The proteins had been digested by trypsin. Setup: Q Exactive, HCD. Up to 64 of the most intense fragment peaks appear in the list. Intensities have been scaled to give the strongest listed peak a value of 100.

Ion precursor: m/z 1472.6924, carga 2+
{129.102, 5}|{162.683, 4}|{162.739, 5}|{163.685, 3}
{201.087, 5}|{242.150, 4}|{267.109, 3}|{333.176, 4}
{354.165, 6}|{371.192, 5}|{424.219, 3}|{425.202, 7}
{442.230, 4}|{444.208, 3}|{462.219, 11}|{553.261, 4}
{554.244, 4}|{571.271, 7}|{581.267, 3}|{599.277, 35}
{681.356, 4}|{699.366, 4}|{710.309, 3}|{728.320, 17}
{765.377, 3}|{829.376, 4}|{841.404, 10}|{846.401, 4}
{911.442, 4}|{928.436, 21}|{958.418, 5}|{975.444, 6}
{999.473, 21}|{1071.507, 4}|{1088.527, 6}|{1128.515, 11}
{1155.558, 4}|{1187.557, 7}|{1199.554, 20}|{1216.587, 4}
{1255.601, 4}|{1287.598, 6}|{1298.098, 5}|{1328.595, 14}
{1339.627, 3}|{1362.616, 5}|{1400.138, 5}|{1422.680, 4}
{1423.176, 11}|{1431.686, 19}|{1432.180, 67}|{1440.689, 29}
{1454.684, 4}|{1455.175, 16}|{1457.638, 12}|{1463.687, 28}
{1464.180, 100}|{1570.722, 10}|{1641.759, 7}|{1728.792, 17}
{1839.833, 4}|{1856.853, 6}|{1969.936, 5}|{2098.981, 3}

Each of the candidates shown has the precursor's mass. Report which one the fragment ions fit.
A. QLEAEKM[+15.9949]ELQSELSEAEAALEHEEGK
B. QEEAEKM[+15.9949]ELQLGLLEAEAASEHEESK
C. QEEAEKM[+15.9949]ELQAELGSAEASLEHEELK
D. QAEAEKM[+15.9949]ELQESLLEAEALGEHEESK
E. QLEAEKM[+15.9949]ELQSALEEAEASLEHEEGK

Option E. The b and y ions that match come to 21 for A, 0 for B, 1 for C, 5 for D and 28 for E.

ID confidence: very high
Peak annotations: [(129.102, "y1-H2O"), (201.087, "internal-EA"), (242.150, "b2"), (267.109, "internal-EH"), (333.176, "y3"), (354.165, "b3-NH3"), (371.192, "b3"), (424.219, "b4-H2O"), (425.202, "b4-NH3"), (442.230, "b4"), (444.208, "y4-H2O"), (462.219, "y4"), (553.261, "b5-H2O"), (554.244, "b5-NH3"), (571.271, "b5"), (581.267, "y5-H2O"), (599.277, "y5"), (681.356, "b6-H2O"), (699.366, "b6"), (710.309, "y6-H2O"), (728.320, "y6"), (829.376, "b7-NH3"), (841.404, "y7"), (846.401, "b7"), (911.442, "b8-CH4SO"), (928.436, "y8"), (958.418, "b8-NH3"), (975.444, "b8"), (999.473, "y9"), (1071.507, "b9-NH3"), (1088.527, "b9"), (1128.515, "y10"), (1155.558, "y21-CH4SO++"), (1187.557, "y21++"), (1199.554, "y11"), (1216.587, "b10"), (1255.601, "y23-CH4SO++"), (1287.598, "y23++"), (1298.098, "b23-NH3++"), (1328.595, "y12"), (1362.616, "b24-NH3++"), (1400.138, "y25-NH3++"), (1440.689, "p-CH4SO++"), (1457.638, "y13"), (1463.687, "p-H2O++"), (1464.180, "p-NH3++"), (1570.722, "y14"), (1641.759, "y15"), (1728.792, "y16"), (1839.833, "y17-NH3"), (1856.853, "y17"), (1969.936, "y18"), (2098.981, "y19")]